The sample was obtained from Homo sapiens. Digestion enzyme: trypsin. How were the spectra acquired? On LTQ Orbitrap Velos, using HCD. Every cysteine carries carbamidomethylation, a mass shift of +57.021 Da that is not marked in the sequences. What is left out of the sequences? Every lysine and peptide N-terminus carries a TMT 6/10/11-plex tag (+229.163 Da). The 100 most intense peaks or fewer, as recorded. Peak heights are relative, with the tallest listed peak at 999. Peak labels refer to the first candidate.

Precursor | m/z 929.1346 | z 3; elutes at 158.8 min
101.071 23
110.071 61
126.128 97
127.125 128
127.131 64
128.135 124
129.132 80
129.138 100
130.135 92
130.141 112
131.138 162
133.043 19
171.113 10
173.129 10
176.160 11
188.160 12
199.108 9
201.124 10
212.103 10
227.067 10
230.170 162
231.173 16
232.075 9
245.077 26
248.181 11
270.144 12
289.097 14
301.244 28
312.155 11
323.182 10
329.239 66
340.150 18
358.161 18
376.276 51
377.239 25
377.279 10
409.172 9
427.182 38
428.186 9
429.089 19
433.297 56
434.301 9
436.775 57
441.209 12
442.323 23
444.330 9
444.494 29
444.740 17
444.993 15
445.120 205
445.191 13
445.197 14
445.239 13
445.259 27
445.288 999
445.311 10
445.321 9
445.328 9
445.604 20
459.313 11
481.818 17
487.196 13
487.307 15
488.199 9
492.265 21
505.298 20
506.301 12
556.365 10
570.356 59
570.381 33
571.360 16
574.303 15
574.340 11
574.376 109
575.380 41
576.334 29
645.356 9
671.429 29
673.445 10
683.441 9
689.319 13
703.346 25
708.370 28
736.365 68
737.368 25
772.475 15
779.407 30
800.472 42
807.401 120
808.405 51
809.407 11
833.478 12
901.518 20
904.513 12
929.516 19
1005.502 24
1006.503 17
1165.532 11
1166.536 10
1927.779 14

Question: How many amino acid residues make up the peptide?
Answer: Its length is 22 residues.

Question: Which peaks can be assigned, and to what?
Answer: 230.170 -> tag ion, 131.138 -> reporter, 127.125 -> reporter, 128.135 -> reporter, 807.401 -> b6, 130.141 -> reporter, 574.376 -> y3, 129.138 -> reporter, 126.128 -> reporter, 130.135 -> reporter, 129.132 -> reporter, 736.365 -> b5, 127.131 -> reporter, 808.405 -> b6 M+1, 376.276 -> y1, 575.380 -> y3 M+1, 779.407 -> a6, 576.334 -> b4, 708.370 -> a5, 377.239 -> b1, 737.368 -> b5 M+1, 1005.502 -> b8, 101.071 -> imm Q, 505.298 -> b3, 133.043 -> imm C(cam), 1006.503 -> b8 M+1, 231.173 -> tag ion M+1, 833.478 -> y5, 904.513 -> y6, 506.301 -> b3 M+1, 809.407 -> b6 M+2, 1165.532 -> b9, 459.313 -> y2-H2O, 377.279 -> y1 M+1, 1166.536 -> b9 M+1, 556.365 -> y3-H2O, 673.445 -> y4

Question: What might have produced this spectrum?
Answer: FGAACAPTCQM(ox)LATGVACVPTK 0.99

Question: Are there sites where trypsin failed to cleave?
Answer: Count: 0.